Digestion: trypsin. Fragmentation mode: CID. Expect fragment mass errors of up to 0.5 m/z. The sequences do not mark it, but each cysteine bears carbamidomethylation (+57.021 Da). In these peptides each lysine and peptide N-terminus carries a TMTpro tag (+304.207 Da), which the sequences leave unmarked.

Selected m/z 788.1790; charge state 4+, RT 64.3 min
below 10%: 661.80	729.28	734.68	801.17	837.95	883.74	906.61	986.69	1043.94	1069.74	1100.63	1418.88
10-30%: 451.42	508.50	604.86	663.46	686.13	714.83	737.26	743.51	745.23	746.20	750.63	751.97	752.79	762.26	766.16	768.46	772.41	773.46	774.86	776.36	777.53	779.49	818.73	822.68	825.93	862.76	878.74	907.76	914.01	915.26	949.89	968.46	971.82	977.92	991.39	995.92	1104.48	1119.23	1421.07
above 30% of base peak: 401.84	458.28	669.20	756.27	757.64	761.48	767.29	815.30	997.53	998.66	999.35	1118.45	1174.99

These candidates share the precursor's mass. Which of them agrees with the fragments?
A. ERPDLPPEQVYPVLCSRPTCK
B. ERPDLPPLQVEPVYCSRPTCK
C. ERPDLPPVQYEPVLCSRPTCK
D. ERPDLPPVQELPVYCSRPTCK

Candidate C. b and y ions that find a matching peak: 12 for A, 9 for B, 18 for C and 13 for D.

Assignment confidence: 99%
Assigned peaks:
451.42: y1+
663.46: y8++
761.48: y10++
825.93: y11++
907.76: y12++
971.82: y13++
1069.74: y15++
1118.45: y16++
1174.99: y17++
401.84: b4++
458.28: b5++
604.86: b8++
669.20: b9++
750.63: b10++
815.30: b11++